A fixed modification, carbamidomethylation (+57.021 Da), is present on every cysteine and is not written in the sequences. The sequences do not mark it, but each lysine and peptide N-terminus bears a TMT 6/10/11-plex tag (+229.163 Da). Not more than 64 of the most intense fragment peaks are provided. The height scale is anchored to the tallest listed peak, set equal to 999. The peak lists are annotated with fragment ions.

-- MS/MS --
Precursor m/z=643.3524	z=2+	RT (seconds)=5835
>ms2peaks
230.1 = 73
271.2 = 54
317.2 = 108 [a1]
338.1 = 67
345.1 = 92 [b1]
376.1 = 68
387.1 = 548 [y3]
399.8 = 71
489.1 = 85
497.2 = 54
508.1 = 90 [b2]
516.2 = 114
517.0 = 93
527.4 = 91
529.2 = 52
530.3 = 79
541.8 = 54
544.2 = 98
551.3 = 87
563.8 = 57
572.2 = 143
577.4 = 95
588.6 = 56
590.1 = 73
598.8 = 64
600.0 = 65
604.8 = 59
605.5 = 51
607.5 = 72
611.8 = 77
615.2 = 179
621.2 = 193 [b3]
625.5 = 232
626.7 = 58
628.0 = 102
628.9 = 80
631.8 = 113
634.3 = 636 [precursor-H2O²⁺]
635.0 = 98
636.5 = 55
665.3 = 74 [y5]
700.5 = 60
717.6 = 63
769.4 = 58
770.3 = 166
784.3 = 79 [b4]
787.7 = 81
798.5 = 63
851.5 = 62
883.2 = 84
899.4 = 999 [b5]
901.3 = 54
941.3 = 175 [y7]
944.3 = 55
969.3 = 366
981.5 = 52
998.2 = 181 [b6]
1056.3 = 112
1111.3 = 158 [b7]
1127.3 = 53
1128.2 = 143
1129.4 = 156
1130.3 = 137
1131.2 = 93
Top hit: DYLYDVLR
Posterior probability: 99%
Alternatives: none
PTMs: only the fixed ones
Chemical formula: C57[13C]4H93N12[15N]O17
Calculated mass: 1284.6917 Da
Matched intensity: 41%
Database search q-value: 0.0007
Observed mass: 1284.690 Da
Residues whose order the peaks leave open: none

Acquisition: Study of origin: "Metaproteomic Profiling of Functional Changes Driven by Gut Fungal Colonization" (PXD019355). The origin of the sample is Mus musculus. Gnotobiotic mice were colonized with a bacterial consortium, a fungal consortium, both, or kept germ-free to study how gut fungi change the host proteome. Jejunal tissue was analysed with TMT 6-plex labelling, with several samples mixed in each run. Experimental condition: material: jejunal tissue. Digestion enzyme: trypsin. Measured on Orbitrap Fusion Lumos (CID). Low-resolution MS/MS; allow 0.5 m/z on fragment masses.